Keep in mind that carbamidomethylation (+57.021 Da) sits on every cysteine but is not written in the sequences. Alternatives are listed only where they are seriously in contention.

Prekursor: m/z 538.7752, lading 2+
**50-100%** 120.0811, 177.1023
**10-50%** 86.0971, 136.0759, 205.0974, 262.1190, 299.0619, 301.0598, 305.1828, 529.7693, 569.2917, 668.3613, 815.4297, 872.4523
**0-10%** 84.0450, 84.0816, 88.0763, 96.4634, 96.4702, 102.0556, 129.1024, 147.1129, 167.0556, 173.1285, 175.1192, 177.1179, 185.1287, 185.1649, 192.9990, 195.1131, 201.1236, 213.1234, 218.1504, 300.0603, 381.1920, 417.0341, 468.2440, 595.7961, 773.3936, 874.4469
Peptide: GFGFVTYSAK, probability 99%
Theoretical neutral mass: 1075.5338 Da
Bonds covered: 8 of 9
Source protein: Hrp-1 (WBGene00115910, A0A2A6BER3)
Taxon: Pristionchus pacificus
Observed mass: 1075.536 Da
Stretches of unproven order: G1-F2
Peak annotations:
m/z 84.0816: imm K-NH3
m/z 120.0811: imm F
m/z 129.1024: y1-H2O
m/z 136.0759: imm Y
m/z 147.1129: y1
m/z 177.1023: a2
m/z 201.1236: y2-NH3
m/z 205.0974: b2
m/z 218.1504: y2
m/z 262.1190: b3
m/z 305.1828: y3
m/z 468.2440: y4
m/z 529.7693: parent-H2O 2+
m/z 569.2917: y5
m/z 668.3613: y6
m/z 815.4297: y7
m/z 872.4523: y8

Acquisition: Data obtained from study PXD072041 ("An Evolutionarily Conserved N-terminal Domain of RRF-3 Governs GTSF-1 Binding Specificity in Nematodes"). The study covers Caenorhabditis briggsae and Pristionchus pacificus. The peptides result from digestion with trypsin. Measured on Q Exactive Plus (HCD).